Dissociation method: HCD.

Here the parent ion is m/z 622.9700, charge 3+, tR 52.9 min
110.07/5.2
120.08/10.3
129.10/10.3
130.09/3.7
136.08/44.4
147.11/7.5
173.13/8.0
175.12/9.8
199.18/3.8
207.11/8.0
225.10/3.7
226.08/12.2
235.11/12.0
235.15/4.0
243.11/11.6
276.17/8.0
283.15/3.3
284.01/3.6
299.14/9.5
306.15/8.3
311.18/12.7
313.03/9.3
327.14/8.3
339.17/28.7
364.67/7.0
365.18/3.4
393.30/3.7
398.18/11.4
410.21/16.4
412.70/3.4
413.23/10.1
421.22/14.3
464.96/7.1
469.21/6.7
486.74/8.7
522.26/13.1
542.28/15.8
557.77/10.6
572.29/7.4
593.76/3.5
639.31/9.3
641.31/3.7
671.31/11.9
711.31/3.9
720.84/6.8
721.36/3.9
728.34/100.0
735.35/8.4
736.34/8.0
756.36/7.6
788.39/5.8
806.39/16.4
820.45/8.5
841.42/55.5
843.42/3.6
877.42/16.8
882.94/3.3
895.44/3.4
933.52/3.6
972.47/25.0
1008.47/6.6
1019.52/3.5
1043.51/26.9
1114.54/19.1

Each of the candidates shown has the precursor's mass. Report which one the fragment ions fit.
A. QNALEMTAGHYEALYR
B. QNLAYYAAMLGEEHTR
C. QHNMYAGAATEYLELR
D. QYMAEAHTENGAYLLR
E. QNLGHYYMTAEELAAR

B, peptide QNLAYYAAMLGEEHTR.

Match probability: 0.99
Ion assignments:
728.34  y6
841.42  y7
136.08  imm. Y
339.17  b3-NH3
1043.51  y9
972.47  y8
1114.54  y10
877.42  b8-H2O
410.21  b4-NH3
806.39  b7-H2O
542.28  y4
421.22  y7(2+)
522.26  y9(2+)
226.08  b2-NH3
235.11  int(AY)
671.31  y5
243.11  b2
398.18  int(AYY)
557.77  y10(2+)
413.23  y3
175.12  y1
299.14  int(YY-CO)
639.31  y11(2+)
486.74  y8(2+)
735.35  b6-H2O
306.15  int(YAA)
327.14  int(YY)
736.34  b6-NH3
207.11  y3(2+)
276.17  y2
756.36  y13(2+)
572.29  b5-H2O
364.67  y6(2+)
720.84  y12(2+)
469.21  int(AYYA)
1008.47  b9-H2O
110.07  imm. H
711.31  y6-NH3
225.10  b2-H2O
412.70  y7-NH3(2+)
895.44  b8